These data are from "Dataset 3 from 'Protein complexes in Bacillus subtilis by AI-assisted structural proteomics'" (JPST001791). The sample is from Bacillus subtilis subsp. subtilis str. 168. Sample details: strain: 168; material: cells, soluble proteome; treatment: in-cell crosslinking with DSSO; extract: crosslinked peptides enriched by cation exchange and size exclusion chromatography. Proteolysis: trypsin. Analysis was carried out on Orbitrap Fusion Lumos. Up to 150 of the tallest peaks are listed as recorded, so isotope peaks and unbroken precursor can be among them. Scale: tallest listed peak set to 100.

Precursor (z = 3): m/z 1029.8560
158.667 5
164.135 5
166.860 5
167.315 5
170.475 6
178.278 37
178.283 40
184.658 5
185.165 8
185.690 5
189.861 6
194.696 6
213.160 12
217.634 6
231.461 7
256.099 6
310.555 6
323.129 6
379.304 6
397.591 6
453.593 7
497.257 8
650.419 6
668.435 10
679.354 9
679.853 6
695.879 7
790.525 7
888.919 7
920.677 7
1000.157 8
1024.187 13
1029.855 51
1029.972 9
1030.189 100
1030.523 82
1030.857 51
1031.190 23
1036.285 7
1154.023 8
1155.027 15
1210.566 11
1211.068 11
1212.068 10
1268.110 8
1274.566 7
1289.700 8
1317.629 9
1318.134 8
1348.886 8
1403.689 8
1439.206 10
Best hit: VLAGLTLLDTEQGNTGM[Oxidation]PIVAEHVDGHQR
Confidence: high
Competing matches: n/a
Mods: oxidation on M17
Elemental formula: C131H215N39O45S
Matched intensity: 57%
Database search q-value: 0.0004
Neutral mass: 3086.546 Da
Residues the ladder does not order: V1-L2, A3-L5, T6-L7, D9-G13, N14-M17, P18-D25, G26-R29
Explained peaks:
  497.257 y4
  679.354 y12++
  888.919 y16++
  1154.023 y21++
  1210.566 y22++ +L
  1317.629 y24++ +TL
  213.160 b2 +VL
  668.435 b7
  650.419 b7-H2O
  185.165 a2
  1024.187 p-NH3+++
  1029.855 p+++
  679.853 y12++ M+1
  1030.189 p+++ M+1
  1030.523 p+++ M+2
  1030.857 p+++ M+3
  1211.068 y22++ M+1
  1318.134 y24++ M+1